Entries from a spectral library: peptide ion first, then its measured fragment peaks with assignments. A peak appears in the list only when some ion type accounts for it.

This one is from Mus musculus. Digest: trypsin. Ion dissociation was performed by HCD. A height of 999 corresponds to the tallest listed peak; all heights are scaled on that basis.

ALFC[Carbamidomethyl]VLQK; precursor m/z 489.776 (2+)
86.10/999 imm. L/I
157.13/830 a2+
120.08/656 imm. F
84.08/511 imm. K-NH3
185.13/251 b2+
147.11/215 y1+
129.10/213 y1-H2O+
130.09/188 y1-NH3+
647.36/148 y5+
794.42/144 y6+
407.17/142 int(FC[Carbamidomethyl]V)
388.25/128 y3+
258.14/120 y2-NH3+
72.08/119 imm. V
275.17/117 y2+
487.33/115 y4+
Confidence: 99%

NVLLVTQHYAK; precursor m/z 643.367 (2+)
214.12/999 b2+
186.12/814 a2+
147.11/353 y1+
327.20/350 b3+
129.10/299 y1-H2O+
846.44/270 y7+
959.53/270 y8+
747.38/201 y6+
110.07/195 imm. H
1072.61/194 y9+
136.08/162 imm. Y
130.09/116 y1-NH3+
518.27/98 y4+
199.18/91 int(LL-CO)
629.30/90 y5-NH3+
197.09/84 b2-NH3+
227.18/81 int(LL)
440.29/79 b4+
201.12/68 y2-NH3+
536.81/58 y9++
Confidence: 99%